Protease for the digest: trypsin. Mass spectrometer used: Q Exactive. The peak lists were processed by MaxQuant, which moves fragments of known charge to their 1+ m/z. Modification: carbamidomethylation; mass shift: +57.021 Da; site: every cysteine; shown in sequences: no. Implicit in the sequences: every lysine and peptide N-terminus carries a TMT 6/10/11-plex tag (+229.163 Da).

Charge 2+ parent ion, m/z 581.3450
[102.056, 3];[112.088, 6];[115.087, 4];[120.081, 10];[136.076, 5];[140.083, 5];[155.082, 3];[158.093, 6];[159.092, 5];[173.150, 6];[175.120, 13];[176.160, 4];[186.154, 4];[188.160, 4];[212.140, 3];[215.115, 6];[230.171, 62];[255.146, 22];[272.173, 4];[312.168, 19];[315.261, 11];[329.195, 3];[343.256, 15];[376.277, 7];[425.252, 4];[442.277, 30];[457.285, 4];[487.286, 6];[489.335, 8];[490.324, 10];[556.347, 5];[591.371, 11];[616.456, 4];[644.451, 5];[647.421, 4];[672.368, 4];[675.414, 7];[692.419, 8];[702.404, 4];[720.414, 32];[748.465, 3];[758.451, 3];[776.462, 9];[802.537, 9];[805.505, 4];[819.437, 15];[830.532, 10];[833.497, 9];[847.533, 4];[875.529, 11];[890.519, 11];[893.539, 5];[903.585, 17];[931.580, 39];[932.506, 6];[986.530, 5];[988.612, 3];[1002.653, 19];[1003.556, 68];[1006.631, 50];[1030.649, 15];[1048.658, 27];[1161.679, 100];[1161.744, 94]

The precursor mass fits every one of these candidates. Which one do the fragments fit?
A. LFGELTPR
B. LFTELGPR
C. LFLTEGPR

Answer: B
Per candidate, the matched b and y ions number 7 for A, 12 for B and 9 for C.

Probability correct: 99%
Peaks accounted for:
- imm E, 102.06
- imm R-NH3, 112.09
- imm F, 120.08
- y(1)-NH3, 158.09
- y(1), 175.12
- whole tag, 230.17
- y(2)-NH3, 255.15
- y(2), 272.17
- y(3)-NH3, 312.17
- a(1), 315.26
- y(3), 329.20
- b(1), 343.26
- y(4)-NH3, 425.25
- y(4), 442.28
- b(2), 490.32
- b(3), 591.37
- y(6), 672.37
- a(4), 692.42
- b(4)-H2O, 702.40
- b(4), 720.41
- a(5), 805.51
- y(7), 819.44
- b(5), 833.50
- b(6), 890.52
- precursor, 1161.68